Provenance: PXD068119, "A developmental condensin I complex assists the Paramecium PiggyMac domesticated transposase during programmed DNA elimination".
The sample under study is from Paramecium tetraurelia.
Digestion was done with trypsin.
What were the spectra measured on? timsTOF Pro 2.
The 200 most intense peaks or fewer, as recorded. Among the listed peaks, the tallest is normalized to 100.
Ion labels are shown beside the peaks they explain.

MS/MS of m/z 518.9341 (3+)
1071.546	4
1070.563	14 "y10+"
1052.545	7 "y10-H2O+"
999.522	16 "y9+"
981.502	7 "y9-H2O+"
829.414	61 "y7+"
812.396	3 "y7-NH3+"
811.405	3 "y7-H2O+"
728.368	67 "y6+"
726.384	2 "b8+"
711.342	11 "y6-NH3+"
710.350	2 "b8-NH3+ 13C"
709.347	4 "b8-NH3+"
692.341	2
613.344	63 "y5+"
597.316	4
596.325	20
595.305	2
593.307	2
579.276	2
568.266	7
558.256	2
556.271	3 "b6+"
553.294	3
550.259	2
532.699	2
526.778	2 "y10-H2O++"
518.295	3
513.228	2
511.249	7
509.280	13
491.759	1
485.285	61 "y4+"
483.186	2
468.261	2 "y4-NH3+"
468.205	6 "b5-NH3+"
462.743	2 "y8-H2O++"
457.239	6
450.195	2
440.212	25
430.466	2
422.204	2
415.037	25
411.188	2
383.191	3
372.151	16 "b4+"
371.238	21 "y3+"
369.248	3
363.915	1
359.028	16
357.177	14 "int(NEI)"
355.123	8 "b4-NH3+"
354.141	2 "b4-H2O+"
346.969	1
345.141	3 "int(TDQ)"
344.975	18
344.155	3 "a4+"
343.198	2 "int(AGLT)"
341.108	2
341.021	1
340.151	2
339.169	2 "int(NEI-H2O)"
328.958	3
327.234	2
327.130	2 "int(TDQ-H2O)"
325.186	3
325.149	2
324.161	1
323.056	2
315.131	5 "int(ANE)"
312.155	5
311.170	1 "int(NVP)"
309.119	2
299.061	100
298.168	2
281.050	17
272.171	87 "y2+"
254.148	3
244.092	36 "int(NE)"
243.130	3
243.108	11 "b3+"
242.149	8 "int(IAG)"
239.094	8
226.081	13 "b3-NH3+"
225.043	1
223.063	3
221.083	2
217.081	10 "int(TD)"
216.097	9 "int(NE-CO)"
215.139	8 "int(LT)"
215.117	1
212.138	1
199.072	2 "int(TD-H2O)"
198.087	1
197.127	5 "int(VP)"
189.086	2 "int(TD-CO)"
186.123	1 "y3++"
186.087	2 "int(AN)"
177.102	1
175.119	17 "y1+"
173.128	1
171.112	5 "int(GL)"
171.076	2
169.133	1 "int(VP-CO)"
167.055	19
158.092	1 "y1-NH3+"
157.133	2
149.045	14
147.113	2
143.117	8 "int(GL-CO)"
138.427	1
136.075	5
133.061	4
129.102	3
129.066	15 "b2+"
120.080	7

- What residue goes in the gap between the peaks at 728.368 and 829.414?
  Gap 101.046: threonine (T), residue mass 101.048.

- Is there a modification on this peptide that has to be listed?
  Nope.

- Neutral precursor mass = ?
  Result 1553.780 Da; calc: (m/z − 1.00728) × 3.

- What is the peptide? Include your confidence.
  1) GANEIAGLTDQNVPR (confidence 99%)